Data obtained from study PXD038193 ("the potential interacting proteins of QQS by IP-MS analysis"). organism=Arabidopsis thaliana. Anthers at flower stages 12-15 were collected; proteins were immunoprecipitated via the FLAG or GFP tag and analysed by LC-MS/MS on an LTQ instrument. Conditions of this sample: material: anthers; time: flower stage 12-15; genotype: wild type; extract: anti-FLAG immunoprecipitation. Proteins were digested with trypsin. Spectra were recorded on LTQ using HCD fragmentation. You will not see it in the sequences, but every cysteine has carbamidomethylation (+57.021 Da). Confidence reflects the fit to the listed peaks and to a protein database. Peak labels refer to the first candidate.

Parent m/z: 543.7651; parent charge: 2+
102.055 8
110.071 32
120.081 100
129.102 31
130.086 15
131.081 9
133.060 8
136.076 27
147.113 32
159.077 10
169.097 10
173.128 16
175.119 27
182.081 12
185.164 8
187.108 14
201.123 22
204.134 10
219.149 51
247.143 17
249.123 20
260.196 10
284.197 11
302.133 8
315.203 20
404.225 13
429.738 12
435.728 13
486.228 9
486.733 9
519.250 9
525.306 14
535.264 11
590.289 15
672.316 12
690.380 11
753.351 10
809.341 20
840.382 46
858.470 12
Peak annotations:
ion	m/z
y1+ +R	175.119
y3+ +TQ	404.225
y4+ +D	519.250
y5+ +A	590.289
y6+ +Y	753.351
y7+ +S	840.382
b2+ +VF	247.143
a2+	219.149
imm. F	120.081
imm. Y	136.076
Best candidate: VFSYADTQR 0.99
Calculated monoisotopic mass: 1085.5142 Da
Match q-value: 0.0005
Order taken from the database: V1-F2, T7-Q8